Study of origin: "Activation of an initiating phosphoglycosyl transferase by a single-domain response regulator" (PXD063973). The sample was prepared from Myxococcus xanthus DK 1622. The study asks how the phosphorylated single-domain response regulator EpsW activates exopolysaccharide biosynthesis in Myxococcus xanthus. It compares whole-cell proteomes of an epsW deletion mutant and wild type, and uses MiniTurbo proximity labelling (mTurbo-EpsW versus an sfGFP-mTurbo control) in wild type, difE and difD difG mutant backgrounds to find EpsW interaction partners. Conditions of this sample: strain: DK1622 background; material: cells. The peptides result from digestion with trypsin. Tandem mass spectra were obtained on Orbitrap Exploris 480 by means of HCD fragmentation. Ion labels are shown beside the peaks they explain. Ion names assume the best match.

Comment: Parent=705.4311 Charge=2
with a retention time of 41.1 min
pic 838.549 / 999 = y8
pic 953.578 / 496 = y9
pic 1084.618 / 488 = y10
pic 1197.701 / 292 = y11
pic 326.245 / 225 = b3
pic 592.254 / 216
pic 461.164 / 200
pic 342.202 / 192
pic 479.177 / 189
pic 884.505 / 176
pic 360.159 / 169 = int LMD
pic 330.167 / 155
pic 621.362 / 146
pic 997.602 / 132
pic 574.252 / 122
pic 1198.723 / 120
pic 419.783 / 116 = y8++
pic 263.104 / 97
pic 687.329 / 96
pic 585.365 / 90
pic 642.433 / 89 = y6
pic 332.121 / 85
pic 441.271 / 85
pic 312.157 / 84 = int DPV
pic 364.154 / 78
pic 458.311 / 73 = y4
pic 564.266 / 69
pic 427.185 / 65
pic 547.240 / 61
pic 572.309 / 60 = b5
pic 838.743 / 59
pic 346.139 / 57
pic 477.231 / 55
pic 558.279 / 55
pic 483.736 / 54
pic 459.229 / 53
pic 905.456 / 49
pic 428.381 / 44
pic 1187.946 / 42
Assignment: VLLMDPVALGLLR (prob. 99%)
Calculated monoisotopic mass: 1408.8476 Da; Precursor mass error: +0.0 ppm; Bonds covered: 6 of 12; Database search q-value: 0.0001; Protein match: Sigma-54 dependent transcriptional regulator, Fis family (MXAN_5879, Q1D007); Observed mass: 1408.848 Da